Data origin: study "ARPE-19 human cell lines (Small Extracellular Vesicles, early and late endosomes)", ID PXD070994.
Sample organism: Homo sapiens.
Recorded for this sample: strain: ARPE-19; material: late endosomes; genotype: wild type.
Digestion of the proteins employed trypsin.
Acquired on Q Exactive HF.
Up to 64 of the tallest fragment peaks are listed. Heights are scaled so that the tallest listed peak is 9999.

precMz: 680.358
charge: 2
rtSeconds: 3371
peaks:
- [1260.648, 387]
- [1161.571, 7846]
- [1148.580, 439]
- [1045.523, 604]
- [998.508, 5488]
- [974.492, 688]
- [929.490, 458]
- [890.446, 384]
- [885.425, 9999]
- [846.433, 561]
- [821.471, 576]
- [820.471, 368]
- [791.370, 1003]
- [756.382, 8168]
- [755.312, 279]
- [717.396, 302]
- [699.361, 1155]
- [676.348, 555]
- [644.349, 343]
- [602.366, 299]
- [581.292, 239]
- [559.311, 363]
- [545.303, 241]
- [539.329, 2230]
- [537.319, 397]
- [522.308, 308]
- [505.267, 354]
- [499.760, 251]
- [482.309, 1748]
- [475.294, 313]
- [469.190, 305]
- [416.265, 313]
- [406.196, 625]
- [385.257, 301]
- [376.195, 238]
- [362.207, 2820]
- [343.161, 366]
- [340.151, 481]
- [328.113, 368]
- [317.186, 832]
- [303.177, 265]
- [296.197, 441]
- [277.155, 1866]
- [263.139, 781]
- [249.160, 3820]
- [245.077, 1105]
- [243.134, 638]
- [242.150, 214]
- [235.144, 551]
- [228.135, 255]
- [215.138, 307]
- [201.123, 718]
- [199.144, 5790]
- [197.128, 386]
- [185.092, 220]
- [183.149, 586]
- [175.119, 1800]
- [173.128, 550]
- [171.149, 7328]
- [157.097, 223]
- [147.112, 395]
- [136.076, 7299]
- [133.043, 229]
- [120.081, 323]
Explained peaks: 175.119: y1 +R, 385.257: y3 +PL, 482.309: y4 +P, 539.329: y5 +G, 699.361: y6 +C[+57.0215], 756.382: y7 +G, 885.425: y8 +E, 998.508: y9 +L, 499.760: y9++, 1161.571: y10 +Y, 581.292: y10++, 1260.648: y11 +V, 199.144: b2 +VV, 362.207: b3 +Y, 475.294: b4 +L, 522.308: y5-NH3, 171.149: a2, 215.138: internal-LE-CO, 235.144: internal-VY-CO, 243.134: internal-LE, 249.160: internal-YL-CO, 263.139: internal-VY, 277.155: internal-YL, 406.196: internal-YLE, 505.267: internal-VYLE, 133.043: immonium C(cam), 136.076: immonium Y
First choice: VVYLEGC[+57.0215]GPPLR [99%]
Modified residues: carbamidomethylation on C7
Residues the ladder does not order: P10-L11
Probably mixed in: LSLAQEDLISNR [z=2] - 201.123: b2, 376.195: y3, 602.366: y5, 846.433: y7, 974.492: y8, 1045.523: y9